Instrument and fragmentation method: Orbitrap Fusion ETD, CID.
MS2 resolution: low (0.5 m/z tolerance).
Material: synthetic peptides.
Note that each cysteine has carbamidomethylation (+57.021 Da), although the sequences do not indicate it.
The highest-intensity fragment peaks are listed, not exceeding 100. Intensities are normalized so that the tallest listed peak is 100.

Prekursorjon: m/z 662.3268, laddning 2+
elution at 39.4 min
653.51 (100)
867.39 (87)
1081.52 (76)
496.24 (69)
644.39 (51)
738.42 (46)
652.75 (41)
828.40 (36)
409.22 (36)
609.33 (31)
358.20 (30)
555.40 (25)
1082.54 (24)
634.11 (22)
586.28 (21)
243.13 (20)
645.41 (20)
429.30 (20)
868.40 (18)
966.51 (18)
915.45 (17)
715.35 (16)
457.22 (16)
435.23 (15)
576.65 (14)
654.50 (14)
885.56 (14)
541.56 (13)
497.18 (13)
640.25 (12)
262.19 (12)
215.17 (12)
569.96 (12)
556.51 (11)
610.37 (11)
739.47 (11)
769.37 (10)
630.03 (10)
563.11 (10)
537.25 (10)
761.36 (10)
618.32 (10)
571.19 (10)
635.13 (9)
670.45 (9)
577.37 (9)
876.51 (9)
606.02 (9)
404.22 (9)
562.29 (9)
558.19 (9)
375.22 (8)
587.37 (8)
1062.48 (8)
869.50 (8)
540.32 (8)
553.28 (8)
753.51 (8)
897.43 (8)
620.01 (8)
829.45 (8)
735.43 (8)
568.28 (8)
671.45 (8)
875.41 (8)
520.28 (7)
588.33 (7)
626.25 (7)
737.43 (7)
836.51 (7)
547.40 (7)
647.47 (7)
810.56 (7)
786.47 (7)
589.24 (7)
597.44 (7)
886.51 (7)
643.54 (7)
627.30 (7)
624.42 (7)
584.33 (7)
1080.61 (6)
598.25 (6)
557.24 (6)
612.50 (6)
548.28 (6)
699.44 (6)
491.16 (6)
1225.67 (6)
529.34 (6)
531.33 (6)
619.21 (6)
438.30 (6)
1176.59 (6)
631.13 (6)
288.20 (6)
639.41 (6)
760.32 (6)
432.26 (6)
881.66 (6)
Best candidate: EDLVEELSFSR
Confidence: high
Not ruled out: none close
Modified residues: none
Molecular formula: C57H90N14O22
Monoisotopic mass: 1322.6354 Da
Error: +2.7 ppm
Intensity explained: 44%
Bond coverage: 8 of 10
Observed mass: 1322.639 Da
Labelled peaks: 262.19 y2, 358.20 b3, 409.22 y3, 429.30 a4, 457.22 b4, 496.24 y4, 497.18 y4 iso1, 540.32 y9(2+), 568.28 b5-18, 586.28 b5, 587.37 b5 iso1, 609.33 y5, 610.37 y5 iso1, 653.51 parent-18(2+), 715.35 b6, 738.42 y6, 739.47 y6 iso1, 828.40 b7, 829.45 b7 iso1, 867.39 y7, 868.40 y7 iso1, 897.43 b8-18, 915.45 b8, 966.51 y8, 1062.48 b9, 1176.59 y10-18